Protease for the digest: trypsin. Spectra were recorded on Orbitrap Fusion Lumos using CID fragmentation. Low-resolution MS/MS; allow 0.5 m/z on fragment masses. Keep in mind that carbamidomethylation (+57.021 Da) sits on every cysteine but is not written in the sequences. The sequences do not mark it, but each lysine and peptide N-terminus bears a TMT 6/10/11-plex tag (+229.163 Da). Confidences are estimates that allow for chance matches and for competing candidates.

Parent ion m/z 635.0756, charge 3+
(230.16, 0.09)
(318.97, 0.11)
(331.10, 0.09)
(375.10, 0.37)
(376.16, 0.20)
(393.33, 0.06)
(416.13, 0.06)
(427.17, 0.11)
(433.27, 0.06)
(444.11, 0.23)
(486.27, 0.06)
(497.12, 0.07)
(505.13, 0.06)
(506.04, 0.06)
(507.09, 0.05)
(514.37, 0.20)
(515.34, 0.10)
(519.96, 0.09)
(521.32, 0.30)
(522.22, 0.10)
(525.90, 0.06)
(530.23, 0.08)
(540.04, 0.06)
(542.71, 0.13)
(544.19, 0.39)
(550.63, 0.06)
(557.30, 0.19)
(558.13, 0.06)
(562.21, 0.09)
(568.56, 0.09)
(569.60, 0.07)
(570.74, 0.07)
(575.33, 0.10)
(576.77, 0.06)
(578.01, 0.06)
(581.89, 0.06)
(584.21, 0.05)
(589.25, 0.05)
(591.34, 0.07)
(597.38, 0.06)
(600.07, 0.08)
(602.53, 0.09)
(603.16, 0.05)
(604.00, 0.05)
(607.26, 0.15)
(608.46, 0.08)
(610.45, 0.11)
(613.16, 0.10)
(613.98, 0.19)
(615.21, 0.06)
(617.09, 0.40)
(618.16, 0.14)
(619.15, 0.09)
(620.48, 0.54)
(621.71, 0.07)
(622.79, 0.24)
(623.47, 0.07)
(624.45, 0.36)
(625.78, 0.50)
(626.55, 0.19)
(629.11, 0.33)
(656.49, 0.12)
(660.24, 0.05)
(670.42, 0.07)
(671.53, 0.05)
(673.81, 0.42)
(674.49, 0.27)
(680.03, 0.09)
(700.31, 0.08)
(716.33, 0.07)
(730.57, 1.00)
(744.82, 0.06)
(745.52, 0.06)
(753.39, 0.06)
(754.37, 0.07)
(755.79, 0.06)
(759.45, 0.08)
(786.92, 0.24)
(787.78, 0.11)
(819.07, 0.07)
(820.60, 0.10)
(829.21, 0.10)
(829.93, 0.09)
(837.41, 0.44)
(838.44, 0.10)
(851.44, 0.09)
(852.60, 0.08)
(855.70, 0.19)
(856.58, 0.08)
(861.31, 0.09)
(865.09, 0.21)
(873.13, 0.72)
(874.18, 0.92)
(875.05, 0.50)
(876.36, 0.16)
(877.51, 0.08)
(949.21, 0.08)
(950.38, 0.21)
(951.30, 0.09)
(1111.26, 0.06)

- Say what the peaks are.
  {"730.57": "y11++ or b9++", "673.81": "y10++ or b8++", "617.09": "y9++", "624.45": "b7++", "629.11": "precursor-H2O+++", "786.92": "y12++", "444.11": "y4 or b2", "865.09": "b12++", "514.37": "b5++", "557.30": "y5 or b3", "876.36": "y8", "542.71": "b6++", "656.49": "y6", "820.60": "b11-H2O++", "331.10": "b1", "829.93": "b11++", "877.51": "y8 isotope", "670.42": "b4", "416.13": "a2"}

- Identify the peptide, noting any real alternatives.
  TIIIKGYVLPTAR 0.99

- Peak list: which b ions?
  b1, b4, b5, b6, b7, b11 and b12.

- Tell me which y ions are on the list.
  y6, y8, y9 and y12.

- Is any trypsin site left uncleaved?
  1, located after K5.

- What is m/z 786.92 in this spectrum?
  That peak, m/z 786.92, is y12++: the last 12 residues (IIIKGYVLPTAR), charge 2+.